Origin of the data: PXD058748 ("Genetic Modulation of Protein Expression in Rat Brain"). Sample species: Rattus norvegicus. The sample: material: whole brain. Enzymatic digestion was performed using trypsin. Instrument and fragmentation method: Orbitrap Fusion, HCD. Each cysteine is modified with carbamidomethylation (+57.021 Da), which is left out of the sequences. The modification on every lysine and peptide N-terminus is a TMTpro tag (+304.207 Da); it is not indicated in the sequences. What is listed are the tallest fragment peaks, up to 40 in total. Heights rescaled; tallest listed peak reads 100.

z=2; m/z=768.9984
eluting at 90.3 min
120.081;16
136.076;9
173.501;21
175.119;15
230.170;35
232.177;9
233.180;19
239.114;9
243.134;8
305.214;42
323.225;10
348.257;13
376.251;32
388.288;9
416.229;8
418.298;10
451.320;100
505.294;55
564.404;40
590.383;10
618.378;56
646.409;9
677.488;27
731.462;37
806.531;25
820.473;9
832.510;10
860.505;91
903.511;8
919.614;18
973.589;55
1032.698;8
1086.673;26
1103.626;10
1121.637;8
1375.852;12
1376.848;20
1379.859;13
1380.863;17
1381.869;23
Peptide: AELLEIIK [confident, 99%]
Elemental formula: C59[13C]14H127N11[15N]4O19
Calculated mass: 1535.9784 Da
Explained intensity: 68%
Protein match: Putative pre-mRNA-splicing factor ATP-dependent RNA helicase DHX32 (Dhx32, A6HX39)
Position in protein: 597-604
Assigned peaks:
* 243.13 = int. EL
* 305.21 = tag ion
* 348.26 = a1
* 376.25 = b1
* 451.32 = y1
* 505.29 = b2
* 564.40 = y2
* 590.38 = a3
* 618.38 = b3
* 677.49 = y3
* 731.46 = b4
* 806.53 = y4
* 832.51 = a5
* 860.51 = b5
* 919.61 = y5
* 973.59 = b6
* 1032.70 = y6
* 1086.67 = b7